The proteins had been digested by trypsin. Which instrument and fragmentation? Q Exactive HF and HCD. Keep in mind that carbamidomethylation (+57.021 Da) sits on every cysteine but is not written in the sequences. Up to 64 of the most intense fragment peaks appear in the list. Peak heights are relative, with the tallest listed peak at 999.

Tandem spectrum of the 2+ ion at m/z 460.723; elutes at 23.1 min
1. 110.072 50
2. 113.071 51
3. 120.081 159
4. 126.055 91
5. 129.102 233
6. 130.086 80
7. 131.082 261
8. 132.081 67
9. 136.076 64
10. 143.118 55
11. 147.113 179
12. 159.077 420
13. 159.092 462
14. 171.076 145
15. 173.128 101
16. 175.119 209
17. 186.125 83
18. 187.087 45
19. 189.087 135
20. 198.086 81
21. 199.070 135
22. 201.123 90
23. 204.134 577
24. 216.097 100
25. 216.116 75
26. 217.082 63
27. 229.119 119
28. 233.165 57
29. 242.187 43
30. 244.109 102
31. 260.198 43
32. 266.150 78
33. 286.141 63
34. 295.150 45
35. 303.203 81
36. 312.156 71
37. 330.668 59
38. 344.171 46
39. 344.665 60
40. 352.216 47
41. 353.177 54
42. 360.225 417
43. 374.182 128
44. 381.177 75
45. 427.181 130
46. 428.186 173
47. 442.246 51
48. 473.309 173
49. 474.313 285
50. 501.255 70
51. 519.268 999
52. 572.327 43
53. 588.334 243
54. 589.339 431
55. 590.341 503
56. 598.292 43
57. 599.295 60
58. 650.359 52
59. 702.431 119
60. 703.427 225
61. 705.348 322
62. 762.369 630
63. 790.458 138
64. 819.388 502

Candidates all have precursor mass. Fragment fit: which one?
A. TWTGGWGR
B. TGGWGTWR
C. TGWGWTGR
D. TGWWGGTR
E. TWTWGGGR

Choice B, TGGWGTWR. Matched fragment ions of the b and y series: 2 for A, 8 for B, 5 for C, 4 for D and 2 for E.

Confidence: 0.99
Annotation:
* 519.268 = y4
* 762.369 = y6
* 819.388 = y7
* 159.092 = imm W
* 159.077 = b2
* 705.348 = y5
* 131.082 = a2
* 175.119 = y1
* 216.097 = b3
* 198.086 = b3-H2O
* 501.255 = y4-H2O
* 344.665 = y5-NH3^2+
* 353.177 = y5^2+
* 344.171 = y2-NH3
Probably mixed in: ESLDLGVGK/2 at m/z 459.25, with y1 147.113, y2 204.134, b2 217.082, y3 303.203, y4 360.225, y5 473.309, y6 588.334